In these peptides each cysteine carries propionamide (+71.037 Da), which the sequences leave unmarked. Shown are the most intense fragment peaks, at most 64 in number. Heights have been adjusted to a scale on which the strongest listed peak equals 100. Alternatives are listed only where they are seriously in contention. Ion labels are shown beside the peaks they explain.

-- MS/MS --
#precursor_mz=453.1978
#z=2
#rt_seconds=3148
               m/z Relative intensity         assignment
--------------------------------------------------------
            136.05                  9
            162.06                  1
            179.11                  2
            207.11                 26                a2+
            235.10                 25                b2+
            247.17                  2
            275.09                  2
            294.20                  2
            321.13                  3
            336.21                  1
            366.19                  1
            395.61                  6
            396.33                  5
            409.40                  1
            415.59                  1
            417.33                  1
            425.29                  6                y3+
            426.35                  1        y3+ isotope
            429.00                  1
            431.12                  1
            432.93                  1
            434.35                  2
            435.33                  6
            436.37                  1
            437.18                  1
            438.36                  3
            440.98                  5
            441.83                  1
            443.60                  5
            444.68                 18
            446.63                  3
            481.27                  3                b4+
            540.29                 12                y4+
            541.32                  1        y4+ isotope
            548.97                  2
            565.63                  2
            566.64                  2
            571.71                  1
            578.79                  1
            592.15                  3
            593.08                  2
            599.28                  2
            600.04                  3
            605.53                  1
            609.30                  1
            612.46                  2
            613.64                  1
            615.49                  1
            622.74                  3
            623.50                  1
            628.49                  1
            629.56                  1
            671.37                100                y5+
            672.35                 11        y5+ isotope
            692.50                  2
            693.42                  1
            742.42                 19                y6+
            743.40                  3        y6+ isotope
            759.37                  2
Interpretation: YAMDMFK [very high, 99%]
Mods: none
Mass error: -1.4 ppm
Intensity explained: 63%
Bonds covered: 4 of 6
Taxon: Clostridioides difficile
Precursor neutral mass: 904.381 Da
Stretches of unproven order: M5-K7

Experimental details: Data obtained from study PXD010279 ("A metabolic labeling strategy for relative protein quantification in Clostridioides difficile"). Sample from Clostridioides difficile 630. The sample: strain: 630Δerm; material: cells; extract: cytosolic protein fraction; medium: brain heart infusion (BHI) complex medium; time: late exponential phase; internal standard: 15N-labelled cells grown on 15N-CDCM. Peptides were produced with trypsin as the protease. Mass spectrometer LTQ Orbitrap Velos, fragmentation CID. Low-resolution MS/MS; allow 0.5 m/z on fragment masses.